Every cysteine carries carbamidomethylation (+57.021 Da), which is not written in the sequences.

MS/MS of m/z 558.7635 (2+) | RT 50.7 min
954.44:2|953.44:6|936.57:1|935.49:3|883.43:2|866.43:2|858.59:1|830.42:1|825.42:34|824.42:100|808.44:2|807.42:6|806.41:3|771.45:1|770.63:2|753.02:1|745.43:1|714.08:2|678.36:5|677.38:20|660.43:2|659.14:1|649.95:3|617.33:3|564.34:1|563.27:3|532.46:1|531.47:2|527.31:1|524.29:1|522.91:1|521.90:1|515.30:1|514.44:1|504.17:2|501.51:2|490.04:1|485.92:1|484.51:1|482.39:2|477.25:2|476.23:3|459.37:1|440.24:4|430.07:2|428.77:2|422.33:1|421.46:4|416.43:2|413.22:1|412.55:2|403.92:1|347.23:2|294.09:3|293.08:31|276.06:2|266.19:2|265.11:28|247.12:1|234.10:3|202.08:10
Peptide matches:
1) YEFNSEISK [firm, 99%]
Chemical formula: C50H73N11O18; Theoretical neutral mass: 1115.5135 Da; Matched intensity: 73%; Protein match: Lppt protein (mhp384, Q600S0); Taxon: Mesomycoplasma hyopneumoniae; Peptide ends: one end was not made by the enzyme
Fragment annotation: 824.42 y7; 825.42 y7 13C; 293.08 b2; 265.11 a2; 677.38 y6; 807.42 y7-NH3; 678.36 y6 13C; 440.24 b3; 234.10 y2; 476.23 y4; 806.41 y7-H2O; 563.27 y5; 935.49 y8-H2O; 808.44 y7-NH3 13C; 564.34 y5 13C; 936.57 y8-H2O 13C

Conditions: Organisms in this study: Mesomycoplasma hyopneumoniae 232 and Mycoplasma feriruminatoris. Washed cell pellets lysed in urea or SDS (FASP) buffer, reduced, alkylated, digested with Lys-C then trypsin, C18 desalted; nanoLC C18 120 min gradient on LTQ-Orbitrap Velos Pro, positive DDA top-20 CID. Proteolysis: trypsin. Fragmentation by CID; spectra measured on LTQ Orbitrap Velos. The fragment scans are low resolution (about ±0.5 m/z).